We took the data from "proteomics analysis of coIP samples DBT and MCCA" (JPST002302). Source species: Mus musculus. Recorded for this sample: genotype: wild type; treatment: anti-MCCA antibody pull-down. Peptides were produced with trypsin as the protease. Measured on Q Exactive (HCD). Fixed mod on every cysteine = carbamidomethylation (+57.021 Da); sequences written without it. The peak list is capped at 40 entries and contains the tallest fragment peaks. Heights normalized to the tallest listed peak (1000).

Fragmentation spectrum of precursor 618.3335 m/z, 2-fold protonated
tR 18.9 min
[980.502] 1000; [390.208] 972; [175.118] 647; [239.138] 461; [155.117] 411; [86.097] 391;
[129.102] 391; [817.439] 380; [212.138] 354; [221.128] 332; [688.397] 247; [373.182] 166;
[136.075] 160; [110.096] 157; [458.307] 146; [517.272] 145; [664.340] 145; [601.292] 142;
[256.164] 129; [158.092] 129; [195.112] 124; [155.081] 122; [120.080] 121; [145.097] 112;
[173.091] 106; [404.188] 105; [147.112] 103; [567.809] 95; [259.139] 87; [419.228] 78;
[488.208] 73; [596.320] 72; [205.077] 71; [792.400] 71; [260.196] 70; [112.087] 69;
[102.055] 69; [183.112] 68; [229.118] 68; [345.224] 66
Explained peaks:
imm(L/I) 86.10
imm(E) 102.06
imm(R-NH3) 112.09
imm(Y) 136.08
y1-NH3 158.09
y1 175.12
b2-NH3 239.14
b2 256.16
y3 345.22
b3 419.23
y4 458.31
y6 688.40
y7 817.44
y8 980.50
Likeliest peptide: [Delta:H(2)C(2)]-TKYETELGLR
Conf.: 0.65
Runners-up: other [0.35]
Precursor neutral mass: 1234.652 Da